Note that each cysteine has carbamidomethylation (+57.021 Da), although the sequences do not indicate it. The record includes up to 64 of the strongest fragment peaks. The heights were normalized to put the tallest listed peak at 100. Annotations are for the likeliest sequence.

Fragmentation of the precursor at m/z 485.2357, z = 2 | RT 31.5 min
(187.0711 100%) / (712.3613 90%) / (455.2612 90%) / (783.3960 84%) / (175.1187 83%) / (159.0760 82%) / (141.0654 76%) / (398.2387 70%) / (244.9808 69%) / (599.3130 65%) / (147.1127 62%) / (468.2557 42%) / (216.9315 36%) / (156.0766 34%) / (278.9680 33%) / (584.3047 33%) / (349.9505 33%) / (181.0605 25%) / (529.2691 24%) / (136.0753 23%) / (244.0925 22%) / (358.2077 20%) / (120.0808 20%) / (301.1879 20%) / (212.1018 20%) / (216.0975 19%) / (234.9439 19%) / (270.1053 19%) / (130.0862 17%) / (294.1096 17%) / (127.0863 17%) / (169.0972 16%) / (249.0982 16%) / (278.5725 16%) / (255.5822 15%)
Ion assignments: b2+ 187.0711, y8+ 712.3613, y5+ 455.2612, y9+ 783.3960, a2+ 159.0760, y4+ 398.2387, y1+ 147.1127, y6+ 584.3047, y3+ 301.1879, y1-NH3+ 130.0862
Proposed peptide: GEAGAEGPPGK (confidence 99%)
Mods: none | Formula: C40H64N12O16 | Calculated mass: 968.4563 Da | Precursor error: +0.5 ppm | Share of listed intensity explained: 45% | Backbone bonds with an ion: 7 of 10 | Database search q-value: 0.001 | From protein: Collagen alpha-1(XI) chain (COL11A1, P12107) | Observed mass: 968.457 Da | Order taken from the database: G1-E2, G4-A5, P9-G10

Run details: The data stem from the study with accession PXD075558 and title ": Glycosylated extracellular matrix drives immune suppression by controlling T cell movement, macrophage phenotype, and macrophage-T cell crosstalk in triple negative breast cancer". Species sampled: Homo sapiens. Digested with trypsin. Run on Q Exactive.